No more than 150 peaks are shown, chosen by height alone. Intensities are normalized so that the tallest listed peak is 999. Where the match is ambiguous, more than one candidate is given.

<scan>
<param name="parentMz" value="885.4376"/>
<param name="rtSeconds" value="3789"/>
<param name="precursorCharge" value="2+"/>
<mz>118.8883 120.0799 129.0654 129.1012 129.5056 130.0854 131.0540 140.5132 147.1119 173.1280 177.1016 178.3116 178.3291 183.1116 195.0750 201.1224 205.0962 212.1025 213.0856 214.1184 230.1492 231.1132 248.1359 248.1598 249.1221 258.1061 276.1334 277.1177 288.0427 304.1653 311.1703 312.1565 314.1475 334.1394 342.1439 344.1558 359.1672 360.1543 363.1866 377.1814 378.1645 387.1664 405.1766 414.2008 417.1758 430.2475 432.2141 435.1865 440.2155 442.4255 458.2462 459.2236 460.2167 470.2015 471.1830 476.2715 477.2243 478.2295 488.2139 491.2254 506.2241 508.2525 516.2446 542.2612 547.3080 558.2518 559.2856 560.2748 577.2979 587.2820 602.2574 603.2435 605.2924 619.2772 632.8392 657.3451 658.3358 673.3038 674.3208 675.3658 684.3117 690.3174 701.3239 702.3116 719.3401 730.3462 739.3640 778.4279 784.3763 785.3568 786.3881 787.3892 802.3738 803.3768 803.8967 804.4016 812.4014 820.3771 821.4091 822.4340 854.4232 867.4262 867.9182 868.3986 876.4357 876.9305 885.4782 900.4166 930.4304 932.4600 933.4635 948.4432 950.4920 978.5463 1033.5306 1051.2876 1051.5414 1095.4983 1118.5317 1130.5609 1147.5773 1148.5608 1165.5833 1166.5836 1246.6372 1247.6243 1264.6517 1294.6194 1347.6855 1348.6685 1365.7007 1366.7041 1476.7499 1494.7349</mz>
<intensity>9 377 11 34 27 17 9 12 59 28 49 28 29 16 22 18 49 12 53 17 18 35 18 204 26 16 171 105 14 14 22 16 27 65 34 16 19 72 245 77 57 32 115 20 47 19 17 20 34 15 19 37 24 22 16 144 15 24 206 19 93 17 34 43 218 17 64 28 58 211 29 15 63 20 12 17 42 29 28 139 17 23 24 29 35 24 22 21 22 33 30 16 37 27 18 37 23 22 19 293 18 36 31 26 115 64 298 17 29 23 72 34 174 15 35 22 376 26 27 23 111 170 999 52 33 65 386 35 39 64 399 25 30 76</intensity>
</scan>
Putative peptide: AGFETVNTQFQALDTK
How sure: confident
Calculated monoisotopic mass: 1768.8632 Da
Error: -1.4 ppm
Intensity explained: 79%
Cleavages seen: 14 of 15
Precursor neutral mass: 1768.861 Da
Residues the ladder does not order: A1-G2
Peak labels: 120.0799 F immonium | 129.0654 b2 | 129.1012 y1-H2O | 130.0854 y1-NH3 | 147.1119 y1 | 173.1280 TV-CO internal | 177.1016 GF-CO internal | 183.1116 TV-H2O internal | 201.1224 TV internal | 205.0962 GF internal | 214.1184 VN internal | 230.1492 y2-H2O | 248.1359 a3 | 248.1598 y2 | 249.1221 FE-CO internal | 276.1334 b3 | 277.1177 FE internal | 334.1394 GFE internal | 344.1558 NTQ internal | 360.1543 FET-H2O internal | 363.1866 y3 | 377.1814 a4 | 378.1645 FET internal | 387.1664 b4-H2O | 405.1766 b4 | 435.1865 GFET internal | 476.2715 y4 | 478.2295 a5 | 488.2139 b5-H2O | 491.2254 NTQF internal | 506.2241 b5 | 547.3080 y5 | 577.2979 a6 | 587.2820 b6-H2O | 605.2924 b6 | 658.3358 y6-NH3 | 675.3658 y6 | 701.3239 b7-H2O | 702.3116 b7-NH3 | 719.3401 b7 | 739.3640 y13-NH3++ | 802.3738 b8-H2O | 803.3768 b8-H2O M+1 | 812.4014 y14-H2O++ | 820.3771 b8 | 821.4091 y14++ | 822.4340 y7 | 876.4357 p-H2O++ | 876.9305 p-H2O++ M+1 | 930.4304 b9-H2O | 933.4635 y8-NH3 | 948.4432 b9 | 950.4920 y8 | 1033.5306 y9-H2O | 1051.5414 y9 | 1147.5773 y10-H2O | 1148.5608 y10-NH3 | 1165.5833 y10 | 1166.5836 y10 M+1 | 1246.6372 y11-H2O | 1247.6243 y11-NH3 | 1264.6517 y11 | 1347.6855 y12-H2O | 1348.6685 y12-NH3 | 1365.7007 y12 | 1366.7041 y12 M+1 | 1494.7349 y13

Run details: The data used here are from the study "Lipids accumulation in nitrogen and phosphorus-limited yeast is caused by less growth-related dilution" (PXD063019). Species in the dataset: Yarrowia lipolytica and Rhodotorula toruloides. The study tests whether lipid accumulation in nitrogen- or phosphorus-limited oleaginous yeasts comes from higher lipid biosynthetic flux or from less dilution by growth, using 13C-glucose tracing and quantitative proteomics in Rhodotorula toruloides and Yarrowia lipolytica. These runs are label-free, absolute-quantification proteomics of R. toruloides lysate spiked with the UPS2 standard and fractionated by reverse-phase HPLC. Conditions of this sample: strain: IFO0880; material: cells; method: label-free data-dependent acquisition, Orbitrap Fusion Lumos. The protease here was trypsin. Fragmented by HCD.